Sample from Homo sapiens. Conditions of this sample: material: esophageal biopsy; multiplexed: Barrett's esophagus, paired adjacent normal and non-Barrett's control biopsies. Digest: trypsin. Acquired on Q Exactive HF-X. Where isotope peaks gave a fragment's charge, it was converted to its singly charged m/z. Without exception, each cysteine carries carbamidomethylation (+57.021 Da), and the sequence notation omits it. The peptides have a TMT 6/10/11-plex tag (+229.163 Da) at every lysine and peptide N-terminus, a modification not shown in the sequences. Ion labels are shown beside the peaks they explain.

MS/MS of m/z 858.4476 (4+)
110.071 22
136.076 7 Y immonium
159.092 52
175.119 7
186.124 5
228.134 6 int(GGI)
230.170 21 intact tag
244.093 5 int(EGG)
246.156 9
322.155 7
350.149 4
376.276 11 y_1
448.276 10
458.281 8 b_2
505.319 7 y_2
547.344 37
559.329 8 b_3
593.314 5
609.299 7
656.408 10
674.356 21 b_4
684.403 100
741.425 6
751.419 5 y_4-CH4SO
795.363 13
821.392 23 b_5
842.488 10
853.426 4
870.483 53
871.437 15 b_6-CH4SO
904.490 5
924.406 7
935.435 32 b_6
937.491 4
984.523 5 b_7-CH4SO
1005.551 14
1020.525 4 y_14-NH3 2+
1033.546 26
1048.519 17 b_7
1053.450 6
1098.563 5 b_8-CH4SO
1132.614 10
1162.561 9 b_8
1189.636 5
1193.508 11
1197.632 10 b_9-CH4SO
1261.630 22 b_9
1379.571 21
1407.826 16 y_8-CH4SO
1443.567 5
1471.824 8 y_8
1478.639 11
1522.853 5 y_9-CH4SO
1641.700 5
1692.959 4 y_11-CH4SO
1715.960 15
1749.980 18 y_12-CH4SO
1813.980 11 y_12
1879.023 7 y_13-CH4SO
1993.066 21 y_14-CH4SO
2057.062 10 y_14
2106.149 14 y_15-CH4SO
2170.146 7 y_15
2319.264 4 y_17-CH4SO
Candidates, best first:
1. EVTDM[Oxidation]NLNVINEGGIDKLGEYM[Oxidation]EK | 99%
Modifications: oxidation on M5 and oxidation on M22; Chemical formula: C139[13C]12H247N32[15N]3O50S2; Monoisotopic mass: 3429.7616 Da; Explained intensity: 42%; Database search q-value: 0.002; Protein: Protein Niban 2 (NIBAN2, Q96TA1); Organism: Homo sapiens; Measured neutral mass: 3429.761 Da; Order not shown by the fragments: E1-V2, N11-E12, G13-D16, K17-M22